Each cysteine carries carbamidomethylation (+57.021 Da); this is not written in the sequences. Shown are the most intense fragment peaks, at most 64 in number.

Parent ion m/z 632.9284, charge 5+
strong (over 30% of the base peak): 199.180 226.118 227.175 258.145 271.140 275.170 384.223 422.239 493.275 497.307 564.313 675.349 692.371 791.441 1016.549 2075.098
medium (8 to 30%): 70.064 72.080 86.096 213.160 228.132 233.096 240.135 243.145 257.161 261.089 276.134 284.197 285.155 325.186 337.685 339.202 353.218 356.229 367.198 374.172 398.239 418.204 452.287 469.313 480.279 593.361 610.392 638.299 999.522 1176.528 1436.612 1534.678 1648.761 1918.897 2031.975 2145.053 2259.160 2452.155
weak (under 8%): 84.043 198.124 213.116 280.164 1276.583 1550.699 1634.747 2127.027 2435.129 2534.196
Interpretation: LLGNVLVCVLAHHFGHDFN[Deamidated]PQVQAAFQK
Posterior probability: 65%
Also possible: LLGNVLVCVLAHHFGHDFNPQVQAAFQK isolated at M+1 (confidence 10%)
The 1 Da shift has two readings: isotope or deamidation.
Annotated peaks (best match): 199.180 a2+, 564.313 y5+, 692.371 y6+, 271.140 int(GNV), 497.307 b5+, 1016.549 y9+, 227.175 b2+, 493.275 y4+, 422.239 y3+, 384.223 int(LGNV), 226.118 int(PQ), 258.145 y2-NH3+, 791.441 y7+, 675.349 y6-NH3+, 275.170 y2+, 398.239 b4+, 2145.053 b19+, 285.155 int(LGN), 469.313 a5+, 480.279 b5-NH3+, 86.096 Imm-L/I, 276.134 int(FQ), 999.522 y9-NH3+, 72.080 Imm-V, 284.197 b3+, 257.161 y2-H2O+, 610.392 b6+, 228.132 int(QV), 70.064 Imm-P, 2452.155 y21+, 325.186 int(PQV), 593.361 b6-NH3+, 213.160 int(VL), 198.124 int(PQ-CO), 84.043 Imm-Q-NH3, 2534.196 y22-NH3+, 2435.129 y21-NH3+

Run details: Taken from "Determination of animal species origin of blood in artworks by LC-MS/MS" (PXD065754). Experimental condition: extract: tryptic peptide digest. Cleavage enzyme: trypsin. Spectrometer: timsTOF HT.